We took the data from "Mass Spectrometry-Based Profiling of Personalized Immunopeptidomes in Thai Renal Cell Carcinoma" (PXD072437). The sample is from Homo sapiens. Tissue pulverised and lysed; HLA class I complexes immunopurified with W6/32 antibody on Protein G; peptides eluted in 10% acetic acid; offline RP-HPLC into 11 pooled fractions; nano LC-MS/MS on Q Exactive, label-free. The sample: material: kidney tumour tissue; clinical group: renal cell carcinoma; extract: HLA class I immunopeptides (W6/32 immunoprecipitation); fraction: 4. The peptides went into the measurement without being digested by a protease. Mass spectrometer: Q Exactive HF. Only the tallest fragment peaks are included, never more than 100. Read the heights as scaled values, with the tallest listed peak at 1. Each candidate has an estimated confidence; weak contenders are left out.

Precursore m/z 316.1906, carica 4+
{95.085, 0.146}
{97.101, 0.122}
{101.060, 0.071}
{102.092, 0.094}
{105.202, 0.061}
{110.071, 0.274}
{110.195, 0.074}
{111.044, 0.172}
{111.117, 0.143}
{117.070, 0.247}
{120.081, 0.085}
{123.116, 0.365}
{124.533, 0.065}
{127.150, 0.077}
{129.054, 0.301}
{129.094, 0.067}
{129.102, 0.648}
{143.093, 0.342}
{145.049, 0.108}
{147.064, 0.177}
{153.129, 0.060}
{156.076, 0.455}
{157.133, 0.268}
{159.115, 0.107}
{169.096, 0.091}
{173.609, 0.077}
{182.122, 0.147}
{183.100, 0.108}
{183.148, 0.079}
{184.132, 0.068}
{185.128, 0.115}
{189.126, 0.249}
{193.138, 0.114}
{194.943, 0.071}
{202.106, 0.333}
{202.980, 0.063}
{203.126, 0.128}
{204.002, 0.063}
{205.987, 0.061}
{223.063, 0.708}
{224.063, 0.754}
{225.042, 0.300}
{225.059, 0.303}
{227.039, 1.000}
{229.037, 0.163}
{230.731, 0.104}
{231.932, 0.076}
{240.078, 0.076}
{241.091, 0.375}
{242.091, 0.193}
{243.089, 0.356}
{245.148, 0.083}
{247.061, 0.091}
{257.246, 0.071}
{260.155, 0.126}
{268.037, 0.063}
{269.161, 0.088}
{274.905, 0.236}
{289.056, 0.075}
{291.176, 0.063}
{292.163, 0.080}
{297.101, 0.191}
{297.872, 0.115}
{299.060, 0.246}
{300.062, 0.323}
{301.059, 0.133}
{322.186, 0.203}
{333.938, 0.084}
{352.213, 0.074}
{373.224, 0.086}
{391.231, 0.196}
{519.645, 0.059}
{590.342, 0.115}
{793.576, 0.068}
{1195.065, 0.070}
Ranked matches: {"KYVPAIAHLIH": "90%"}
PTMs: none | Matched intensity: 11% | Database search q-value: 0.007 | From protein: Probable serine carboxypeptidase CPVL (CPVL, Q9H3G5) | Organism: Homo sapiens | Observed mass: 1260.733 Da
Interpreted peaks:
156.076 → y1
110.071 → imm H
391.231 → b3
260.155 → y4++
590.342 → y5
269.161 → y2
373.224 → b3-H2O
292.163 → b2
352.213 → y6++
291.176 → y8+++